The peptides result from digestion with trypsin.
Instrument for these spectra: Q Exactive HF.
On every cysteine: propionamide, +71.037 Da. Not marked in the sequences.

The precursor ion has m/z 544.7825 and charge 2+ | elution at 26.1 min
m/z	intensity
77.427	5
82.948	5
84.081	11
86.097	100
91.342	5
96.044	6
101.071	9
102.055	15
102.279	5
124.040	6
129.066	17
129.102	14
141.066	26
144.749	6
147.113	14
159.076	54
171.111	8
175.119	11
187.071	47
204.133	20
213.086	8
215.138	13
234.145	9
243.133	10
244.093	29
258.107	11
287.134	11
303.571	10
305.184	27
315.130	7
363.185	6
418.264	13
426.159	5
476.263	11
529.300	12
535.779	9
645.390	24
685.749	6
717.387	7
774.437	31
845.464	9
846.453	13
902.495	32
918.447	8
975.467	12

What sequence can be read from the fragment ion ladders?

The 2+ precursor ion, m/z 544.7825, has neutral mass 1087.550 Da.

y ladder from the C-terminus, baseline water + proton = 19.018:
y1 147.113: +128.095 = K
y2 204.133: +57.020 = G
y3 305.184: +101.051 = T
y4 418.264: +113.080 = L/I
y6 645.390: +227.126 = maybe A + R, or L/I + N, or Q + V; order not shown
y7 774.437: +129.047 = E
y8 845.464: +71.027 = A
y9 902.495: +57.031 = G
End of the y ladder to MH+: 186.06 = maybe W, or A + D, or E + G; order not shown

For the b series, read from the N-terminus and start from a proton (1.007):
b? 187.071: +186.064 = maybe W, or A + D, or E + G; order not shown
b? 244.093: +57.022 = G
b? 315.130: +71.037 = A

These steps get as far as [gap 186.064]GAE[gap 227.126]LTGK, leaving the gaps open. I and L are not distinguished.

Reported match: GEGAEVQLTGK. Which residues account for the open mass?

186.064: GE, 186.064 by calculation
227.126: VQ, 227.127 by calculation
Calculated mass 1087.551 Da; observed 1087.550 Da.

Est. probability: 0.99
Peak annotations: 147.113 -> y1; 204.133 -> y2; 305.184 -> y3; 418.264 -> y4; 645.390 -> y6; 774.437 -> y7; 845.464 -> y8; 902.495 -> y9; 187.071 -> b2; 244.093 -> b3; 315.130 -> b4; 129.102 -> y1-H2O; 529.300 -> y5-NH3; 426.159 -> b5-H2O; 159.076 -> a2; 287.134 -> a4; 535.779 -> precursor-H2O²⁺; 129.066 -> int GA; 215.138 -> int LT; 258.107 -> int EGA; 84.081 -> immonium K-NH3; 86.097 -> immonium L/I; 101.071 -> immonium Q; 102.055 -> immonium E